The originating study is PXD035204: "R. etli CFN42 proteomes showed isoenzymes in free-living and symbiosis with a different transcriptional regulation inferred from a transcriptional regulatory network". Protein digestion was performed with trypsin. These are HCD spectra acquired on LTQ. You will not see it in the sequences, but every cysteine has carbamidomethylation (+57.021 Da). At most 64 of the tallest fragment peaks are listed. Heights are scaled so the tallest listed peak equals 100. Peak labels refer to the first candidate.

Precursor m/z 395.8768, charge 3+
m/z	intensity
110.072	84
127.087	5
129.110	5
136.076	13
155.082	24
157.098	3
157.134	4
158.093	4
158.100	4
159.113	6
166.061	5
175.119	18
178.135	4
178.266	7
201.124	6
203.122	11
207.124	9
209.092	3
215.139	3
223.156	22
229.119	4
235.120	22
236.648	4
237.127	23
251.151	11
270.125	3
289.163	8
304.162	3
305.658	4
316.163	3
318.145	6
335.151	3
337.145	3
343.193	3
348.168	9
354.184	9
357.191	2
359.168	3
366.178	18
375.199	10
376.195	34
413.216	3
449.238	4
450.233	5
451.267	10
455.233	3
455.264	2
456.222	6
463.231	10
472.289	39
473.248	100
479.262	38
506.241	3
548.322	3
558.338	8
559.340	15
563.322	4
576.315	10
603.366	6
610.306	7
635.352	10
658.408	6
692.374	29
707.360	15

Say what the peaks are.
mz,ion
175.12,y1 +R
289.16,y3 +GG
376.20,y4 +S
473.25,y5 +P
237.13,y5^2+
610.31,y6 +H
305.66,y6^2+
707.36,y7 +P
354.18,y7^2+
251.15,b2 +HI
366.18,b3 +D
479.26,b4 +I
576.32,b5 +P
357.19,b6^2+ +H
449.24,b8^2+ +PS
158.09,y1-NH3
359.17,y4-NH3
455.23,y5-H2O
456.22,y5-NH3
348.17,b3-H2O
223.16,a2
451.27,a4
548.32,a5
201.12,internal-ID-CO
207.12,internal-PH-CO
229.12,internal-ID
235.12,internal-PH
463.23,internal-DIPH
110.07,imm. H

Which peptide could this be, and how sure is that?
HIDIPHPSGGR
ID confidence: 0.99

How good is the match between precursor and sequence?
Since the calculated m/z is 395.8756, the error works out to +3.0 ppm.